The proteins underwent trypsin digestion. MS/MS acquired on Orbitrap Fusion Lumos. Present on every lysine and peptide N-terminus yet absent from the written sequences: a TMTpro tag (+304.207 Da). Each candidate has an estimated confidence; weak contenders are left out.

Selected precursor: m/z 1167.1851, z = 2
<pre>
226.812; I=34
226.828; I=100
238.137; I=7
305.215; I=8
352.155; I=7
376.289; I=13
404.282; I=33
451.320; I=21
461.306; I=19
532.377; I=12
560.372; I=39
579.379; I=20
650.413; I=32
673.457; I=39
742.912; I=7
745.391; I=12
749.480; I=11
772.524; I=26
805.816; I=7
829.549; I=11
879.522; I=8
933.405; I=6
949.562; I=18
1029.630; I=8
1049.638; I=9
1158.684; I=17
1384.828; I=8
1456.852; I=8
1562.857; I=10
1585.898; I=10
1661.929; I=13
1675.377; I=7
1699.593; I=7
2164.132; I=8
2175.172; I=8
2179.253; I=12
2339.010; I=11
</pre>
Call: VGVIVGAEQQVAEVAQK
Estimated probability: 99%
PTMs: only the fixed ones; Error: -2.4 ppm; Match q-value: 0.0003; Order not shown by the fragments: A7-E8, Q9-V11, A12-E13
Peaks accounted for: 673.457 b4; 560.372 b3; 404.282 b1; 650.413 y3; 772.524 b5; 451.320 y1; 579.379 y2; 461.306 b2; 949.562 y6; 1158.684 p-NH3++; 376.289 a1; 532.377 a3; 749.480 y4; 829.549 b6; 305.215 intact tag; 1029.630 b8; 1384.828 b11